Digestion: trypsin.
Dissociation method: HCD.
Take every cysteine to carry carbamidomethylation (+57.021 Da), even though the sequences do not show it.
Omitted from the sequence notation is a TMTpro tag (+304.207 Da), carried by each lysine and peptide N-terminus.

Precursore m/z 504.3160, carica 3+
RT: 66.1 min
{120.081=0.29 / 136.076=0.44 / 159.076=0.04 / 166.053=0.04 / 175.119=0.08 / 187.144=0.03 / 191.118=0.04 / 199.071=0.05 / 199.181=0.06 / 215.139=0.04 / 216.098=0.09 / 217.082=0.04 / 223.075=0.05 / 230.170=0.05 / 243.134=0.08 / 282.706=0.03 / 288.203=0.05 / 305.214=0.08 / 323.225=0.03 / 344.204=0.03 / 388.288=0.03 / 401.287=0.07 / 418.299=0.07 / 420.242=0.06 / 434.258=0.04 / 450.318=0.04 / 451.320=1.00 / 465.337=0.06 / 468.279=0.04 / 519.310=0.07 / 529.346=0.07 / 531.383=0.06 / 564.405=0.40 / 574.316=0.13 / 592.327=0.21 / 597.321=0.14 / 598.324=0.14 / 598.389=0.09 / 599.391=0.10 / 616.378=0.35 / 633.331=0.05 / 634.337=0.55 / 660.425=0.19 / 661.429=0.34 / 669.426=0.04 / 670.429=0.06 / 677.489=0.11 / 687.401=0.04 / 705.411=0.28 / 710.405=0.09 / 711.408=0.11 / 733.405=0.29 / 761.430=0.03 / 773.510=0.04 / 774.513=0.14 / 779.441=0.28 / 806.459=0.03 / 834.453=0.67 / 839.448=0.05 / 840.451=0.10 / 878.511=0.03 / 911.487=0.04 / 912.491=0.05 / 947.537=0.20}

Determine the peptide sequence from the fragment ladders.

Given a precursor m/z of 504.3160 and a charge of 3+, the neutral mass equals 1509.926 Da.

Here is the y series, read from the C-terminus and starting from water plus a proton (19.018):
y1 451.320: +432.302 = K(+304.21)
y2 564.405: +113.085 = L/I
y3 677.489: +113.084 = L/I
Beyond the last y ion, up to the whole peptide (MH+): 833.44 = an unresolved gap

Reading from the N-terminal end, the b series starts at a proton (1.007):
b1 434.258: +433.251 = E with the terminal +304.21
b3 592.327: +158.069 = maybe A + S, or G + T; order not shown
b4 705.411: +113.084 = L/I
b5 834.453: +129.042 = E
b6 947.537: +113.084 = L/I
What is left from the last b ion to MH+ less water: 545.39 = maybe K(+304.21) + L/I; order not shown

Together the steps give E[158.069 Da]LELLK, with each open stretch written as its mass. L is written for L/I.

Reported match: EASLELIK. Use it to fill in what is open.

AS accounts for the 158.069 gap (calc. 158.069).
Whole peptide: calculated 1509.926 Da, measured 1509.926.

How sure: 98%
Annotated peaks: y1 = 451.320, y2 = 564.405, y2(2+) = 282.706, y3 = 677.489, b1 = 434.258, b3 = 592.327, b4 = 705.411, b5 = 834.453, b6 = 947.537, b3-18 = 574.316, b4-18 = 687.401, a5 = 806.459, cleaved tag = 305.214